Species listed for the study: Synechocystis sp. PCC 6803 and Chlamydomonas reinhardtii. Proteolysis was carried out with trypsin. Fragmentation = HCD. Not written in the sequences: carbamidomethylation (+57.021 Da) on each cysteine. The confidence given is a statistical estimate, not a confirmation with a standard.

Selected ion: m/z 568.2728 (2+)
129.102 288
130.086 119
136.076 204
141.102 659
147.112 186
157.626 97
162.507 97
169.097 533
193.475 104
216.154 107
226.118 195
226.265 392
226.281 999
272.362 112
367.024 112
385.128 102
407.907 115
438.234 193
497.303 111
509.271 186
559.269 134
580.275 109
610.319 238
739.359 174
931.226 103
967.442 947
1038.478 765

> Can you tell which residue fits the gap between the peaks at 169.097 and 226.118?
Gap 57.021: glycine (G), residue mass 57.021.

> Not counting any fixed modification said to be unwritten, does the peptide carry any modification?
No, none to report.

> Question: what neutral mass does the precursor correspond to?
By the relation M = (m/z − 1.00728) × 2, M is 1134.531 Da.

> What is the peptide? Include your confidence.
#1 PAGGNETAGAYK, probability 0.99

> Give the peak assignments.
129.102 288 y1-18
130.086 119 y1-17
136.076 204 imm. Y
141.102 659 a2
147.112 186 y1
157.626 97 ?
162.507 97 ?
169.097 533 b2
193.475 104 ?
216.154 107 ?
226.118 195 b3
226.265 392 ?
226.281 999 ?
272.362 112 ?
367.024 112 ?
385.128 102 ?
407.907 115 ?
438.234 193 y4
497.303 111 ?
509.271 186 y5
559.269 134 parent-18^2
580.275 109 ?
610.319 238 y6
739.359 174 y7
931.226 103 ?
967.442 947 y10
1038.478 765 y11

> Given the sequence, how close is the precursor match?
The error is +0.4 ppm relative to the theoretical m/z of 568.2726.

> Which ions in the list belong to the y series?
y1, y4, y5, y6, y7, y10 and y11.

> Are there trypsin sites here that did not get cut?
No missed cleavages.

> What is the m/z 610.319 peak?
The signal at m/z 610.319 corresponds to y6, namely the last 6 residues (TAGAYK), charge 1+.